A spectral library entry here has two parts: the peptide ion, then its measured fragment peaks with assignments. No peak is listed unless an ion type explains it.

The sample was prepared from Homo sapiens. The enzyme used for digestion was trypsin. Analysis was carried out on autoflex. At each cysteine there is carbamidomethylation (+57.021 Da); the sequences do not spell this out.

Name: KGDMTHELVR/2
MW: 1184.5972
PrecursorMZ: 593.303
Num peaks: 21
284.121 7 b3-NH3
301.149 19 b3
432.186 6 b4
443.235 5 y7^2
500.746 13 y8^2
515.224 8 b5-H2O
516.314 40 y4
520.248 13 y9-H2O^2
529.257 57 y9^2
533.232 13 b5
584.303 14 precursor-H2O^2
584.791 100 precursor-NH3^2
652.284 9 b6-H2O
653.369 71 y5
670.286 10 b6
754.416 72 y6
799.336 12 b7
885.460 23 y7
912.423 17 b8
1000.484 36 y8
1057.507 68 y9
Chance of being right: 99%